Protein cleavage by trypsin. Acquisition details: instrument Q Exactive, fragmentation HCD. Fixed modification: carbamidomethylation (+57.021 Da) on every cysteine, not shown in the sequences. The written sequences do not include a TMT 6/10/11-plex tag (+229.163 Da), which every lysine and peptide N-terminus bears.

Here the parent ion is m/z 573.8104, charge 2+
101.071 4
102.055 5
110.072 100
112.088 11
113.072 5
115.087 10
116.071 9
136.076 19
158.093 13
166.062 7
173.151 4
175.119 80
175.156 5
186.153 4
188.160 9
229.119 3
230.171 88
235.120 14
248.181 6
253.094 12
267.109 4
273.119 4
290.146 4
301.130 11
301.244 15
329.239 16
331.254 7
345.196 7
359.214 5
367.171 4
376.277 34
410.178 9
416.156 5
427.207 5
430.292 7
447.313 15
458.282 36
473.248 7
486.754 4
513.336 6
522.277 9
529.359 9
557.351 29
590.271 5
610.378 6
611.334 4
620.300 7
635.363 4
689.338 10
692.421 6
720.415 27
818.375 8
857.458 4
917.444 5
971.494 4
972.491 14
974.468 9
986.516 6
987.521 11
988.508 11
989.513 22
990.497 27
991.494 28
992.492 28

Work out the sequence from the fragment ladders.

A precursor at m/z 573.8104 with charge 2+ means a neutral mass of 1145.606 Da.

y series | from C-terminus | start H2O + H+ (19.018):
y1 175.119: +156.101 = R
y2 290.146: +115.027 = D
y3 427.207: +137.061 = H
y4 590.271: +163.064 = Y
y5 689.338: +99.067 = V
y6 818.375: +129.037 = E
The last y ion falls 328.24 short of MH+, which corresponds to V with the terminal +229.16

Reading from the N-terminal end, the b series starts at a proton (1.007):
b1 329.239: +328.232 = V with the terminal +229.16
b2 458.282: +129.043 = E
b3 557.351: +99.069 = V
b4 720.415: +163.064 = Y
Delta (MH+ - H2O - last b): 408.19 = residues left unassigned

The match is the peptide VEVYHDR. Its calculated mass is 1145.603 Da.

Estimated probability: 99%
Labelled peaks: y1 (175.119), y2 (290.146), y3 (427.207), y4 (590.271), y5 (689.338), y6 (818.375), b1 (329.239), b2 (458.282), b3 (557.351), b4 (720.415), b6(2+) (486.754), y1-NH3 (158.093), y2-NH3 (273.119), y3-NH3 (410.178), a1 (301.244), a2 (430.292), a3 (529.359), a4 (692.421), EV internal (229.119), HD internal (253.094), YH internal (301.130), YHD internal (416.156), imm(E) (102.055), imm(H) (110.072), imm(R-NH3) (112.088), imm(Y) (136.076), tag ion (230.171)